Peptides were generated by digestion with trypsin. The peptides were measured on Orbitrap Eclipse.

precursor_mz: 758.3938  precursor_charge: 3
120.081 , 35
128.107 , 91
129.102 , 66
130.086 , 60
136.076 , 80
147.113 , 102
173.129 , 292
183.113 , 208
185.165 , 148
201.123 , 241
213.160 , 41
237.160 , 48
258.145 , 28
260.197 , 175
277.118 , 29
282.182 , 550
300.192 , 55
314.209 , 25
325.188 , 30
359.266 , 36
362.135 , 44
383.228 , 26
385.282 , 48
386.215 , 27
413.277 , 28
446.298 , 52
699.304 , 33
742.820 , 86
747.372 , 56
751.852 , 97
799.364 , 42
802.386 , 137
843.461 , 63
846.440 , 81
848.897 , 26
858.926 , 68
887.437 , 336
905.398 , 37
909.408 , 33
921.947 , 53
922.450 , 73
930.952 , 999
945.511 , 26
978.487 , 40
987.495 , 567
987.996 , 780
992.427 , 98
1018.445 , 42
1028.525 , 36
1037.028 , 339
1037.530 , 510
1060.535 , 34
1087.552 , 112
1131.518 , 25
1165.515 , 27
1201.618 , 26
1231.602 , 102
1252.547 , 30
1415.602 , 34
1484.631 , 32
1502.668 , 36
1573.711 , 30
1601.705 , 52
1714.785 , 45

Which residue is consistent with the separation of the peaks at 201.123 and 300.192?
That is a gap of 99.069, so it matches valine (V) (residue mass 99.068).

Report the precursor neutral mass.
It is 2272.160 Da, since (m/z − 1.00728) × 3 gives that value.

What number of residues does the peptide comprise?
21 amino acid residues.

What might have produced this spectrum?
VTVISGLTGEDRSDFSYSVIK (secure)

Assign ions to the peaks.
- 147.113: y1
- 260.197: y2
- 359.266: y3
- 446.298: y4
- 843.461: y7
- 1201.618: y10
- 802.386: y14^2
- 858.926: y15^2
- 887.437: y16^2
- 930.952: y17^2
- 987.495: y18^2
- 1037.028: y19^2
- 1087.552: y20^2
- 201.123: b2
- 300.192: b3
- 413.277: b4
- 129.102: y1-H2O
- 130.086: y1-NH3
- 921.947: y17-H2O^2
- 978.487: y18-H2O^2
- 1028.525: y19-NH3^2
- 183.113: b2-H2O
- 282.182: b3-H2O
- 173.129: a2
- 385.282: a4
- 185.165: int. VI-CO
- 213.160: int. VI
- 258.145: int. ISG
- 314.209: int. TVI
- 120.081: immonium F
- 136.076: immonium Y
- 922.450: y17-H2O^2 isotope
- 987.996: y18^2 isotope
- 1037.530: y19^2 isotope